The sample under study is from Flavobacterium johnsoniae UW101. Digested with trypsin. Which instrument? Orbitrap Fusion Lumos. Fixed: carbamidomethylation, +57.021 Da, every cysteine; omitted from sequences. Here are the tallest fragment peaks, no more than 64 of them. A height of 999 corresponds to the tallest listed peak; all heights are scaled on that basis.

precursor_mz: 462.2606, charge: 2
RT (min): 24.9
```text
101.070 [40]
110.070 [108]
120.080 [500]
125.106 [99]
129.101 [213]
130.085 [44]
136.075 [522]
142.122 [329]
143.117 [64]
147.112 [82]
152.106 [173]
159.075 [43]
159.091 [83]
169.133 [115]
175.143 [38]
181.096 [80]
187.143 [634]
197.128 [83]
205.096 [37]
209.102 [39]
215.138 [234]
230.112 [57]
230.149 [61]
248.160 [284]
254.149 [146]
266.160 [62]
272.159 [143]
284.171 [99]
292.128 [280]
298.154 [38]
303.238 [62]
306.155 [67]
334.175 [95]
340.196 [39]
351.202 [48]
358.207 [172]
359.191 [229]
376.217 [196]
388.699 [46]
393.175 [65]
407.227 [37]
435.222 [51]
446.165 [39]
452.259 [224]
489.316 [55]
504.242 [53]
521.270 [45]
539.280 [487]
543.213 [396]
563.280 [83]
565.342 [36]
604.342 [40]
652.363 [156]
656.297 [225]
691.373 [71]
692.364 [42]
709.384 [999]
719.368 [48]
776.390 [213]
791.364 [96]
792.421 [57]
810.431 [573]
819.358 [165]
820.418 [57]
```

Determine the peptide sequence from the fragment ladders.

The precursor at m/z 462.2606, charge 2+, has a neutral mass of 922.507 Da.

Take water plus a proton (19.018) as the start and read the y series from the C-terminus:
y1 147.112: +128.094 = K
y2 248.160: +101.048 = T
y3 376.217: +128.057 = Q
y4 539.280: +163.063 = Y
y5 652.363: +113.083 = L/I
y6 709.384: +57.021 = G
y7 810.431: +101.047 = T
The gap from the last y ion to the whole peptide (MH+) is 113.08, which corresponds to L/I

b series read N-terminus first; origin at a proton (1.007):
b2 215.138: +214.131 = a gap consistent with L/I + T
b3 272.159: +57.021 = G

Answer: the peptide is LTGLYQTK, with calculated mass 922.512 Da. Note that the steps do not separate L from I.

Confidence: near certain
Annotation:
- 101.070: Q immonium
- 129.101: y1-H2O
- 130.085: y1-NH3
- 136.075: Y immonium
- 147.112: y1
- 159.075: int TG
- 187.143: a2
- 197.128: b2-H2O
- 215.138: b2
- 230.112: int QT
- 230.149: y2-H2O
- 248.160: y2
- 254.149: b3-H2O
- 272.159: b3
- 292.128: int YQ
- 334.175: int GLY
- 358.207: y3-H2O
- 359.191: y3-NH3
- 376.217: y3
- 393.175: int YQT
- 435.222: int TGLY
- 521.270: y4-H2O
- 539.280: y4
- 652.363: y5
- 691.373: y6-H2O
- 692.364: y6-NH3
- 709.384: y6
- 792.421: y7-H2O
- 810.431: y7